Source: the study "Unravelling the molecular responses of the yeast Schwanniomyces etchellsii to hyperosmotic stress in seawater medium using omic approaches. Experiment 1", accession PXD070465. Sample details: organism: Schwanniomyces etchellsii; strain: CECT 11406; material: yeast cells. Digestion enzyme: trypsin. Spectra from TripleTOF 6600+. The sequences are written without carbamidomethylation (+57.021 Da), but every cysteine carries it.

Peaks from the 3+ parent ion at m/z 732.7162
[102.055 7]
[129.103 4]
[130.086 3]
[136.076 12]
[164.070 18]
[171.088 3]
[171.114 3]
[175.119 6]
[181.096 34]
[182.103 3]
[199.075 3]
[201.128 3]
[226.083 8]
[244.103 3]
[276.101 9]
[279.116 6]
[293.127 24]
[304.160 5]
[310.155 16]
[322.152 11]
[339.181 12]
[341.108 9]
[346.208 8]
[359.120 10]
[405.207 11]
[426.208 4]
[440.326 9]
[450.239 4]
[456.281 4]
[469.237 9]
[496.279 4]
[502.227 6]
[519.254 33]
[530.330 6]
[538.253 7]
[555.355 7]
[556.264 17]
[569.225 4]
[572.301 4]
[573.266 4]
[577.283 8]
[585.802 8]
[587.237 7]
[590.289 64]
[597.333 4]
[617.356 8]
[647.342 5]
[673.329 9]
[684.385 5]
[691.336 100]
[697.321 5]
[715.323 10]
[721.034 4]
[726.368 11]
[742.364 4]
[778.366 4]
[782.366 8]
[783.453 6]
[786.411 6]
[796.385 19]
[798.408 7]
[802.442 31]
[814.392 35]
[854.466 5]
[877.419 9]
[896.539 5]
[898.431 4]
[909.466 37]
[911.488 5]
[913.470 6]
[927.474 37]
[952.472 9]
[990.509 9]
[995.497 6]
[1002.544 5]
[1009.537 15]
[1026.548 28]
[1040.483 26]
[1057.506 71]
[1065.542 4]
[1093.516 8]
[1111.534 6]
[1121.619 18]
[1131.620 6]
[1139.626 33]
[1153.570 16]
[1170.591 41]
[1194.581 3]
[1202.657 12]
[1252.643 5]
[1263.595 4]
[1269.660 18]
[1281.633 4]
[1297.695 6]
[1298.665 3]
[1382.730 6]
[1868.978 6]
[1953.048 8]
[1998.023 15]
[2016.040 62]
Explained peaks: 802.44 = y8, 726.37 = b7, 952.47 = b9, 346.21 = y3, 617.36 = y6, 102.06 = imm E, 1131.62 = y11, 530.33 = y5, 1002.54 = y10, 1065.54 = b10, 129.10 = y1-18, 496.28 = b5, 597.33 = b6, 1263.60 = b12-18, 1281.63 = b12, 130.09 = y1-17, 171.11 = b2, 1194.58 = b11
Assignment: VAPDLTEPEIESIANSAIQAK
Posterior probability: 90%
PTMs: none
Calculated mass: 2195.1321 Da
Precursor error: -2.4 ppm
Matched intensity: 10%
Backbone bonds with an ion: 12 of 20
Neutral mass: 2195.127 Da
Residues the ladder does not order: V1-A2, P3-L5, P8-E9, A14-N15, A17-I18, Q19-K21